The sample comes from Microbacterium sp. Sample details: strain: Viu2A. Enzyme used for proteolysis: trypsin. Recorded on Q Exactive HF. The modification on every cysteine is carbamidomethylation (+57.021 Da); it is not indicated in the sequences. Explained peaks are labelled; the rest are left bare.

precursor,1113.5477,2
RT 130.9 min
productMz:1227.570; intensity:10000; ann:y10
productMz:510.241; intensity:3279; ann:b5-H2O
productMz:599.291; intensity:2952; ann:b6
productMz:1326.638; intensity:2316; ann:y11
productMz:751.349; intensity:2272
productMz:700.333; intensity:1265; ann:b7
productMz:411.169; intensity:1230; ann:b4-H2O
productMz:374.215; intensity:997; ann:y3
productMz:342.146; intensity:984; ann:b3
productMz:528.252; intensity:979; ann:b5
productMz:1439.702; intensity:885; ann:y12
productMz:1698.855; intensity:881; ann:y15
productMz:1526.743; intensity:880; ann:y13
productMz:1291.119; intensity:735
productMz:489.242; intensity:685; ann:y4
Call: (pyro)-QMVSVATSLVPFLEHDDAQR (confidence 0.90)
Modifications: cyclisation to pyroglutamate on the N-terminus
Calculated monoisotopic mass: 2225.0787 Da
Precursor mass error: +1.0 ppm
Bonds covered: 9 of 19
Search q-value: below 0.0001
Observed mass: 2225.081 Da
Stretches of unproven order: Q1-V3, S4-V5, P11-D16, A18-R20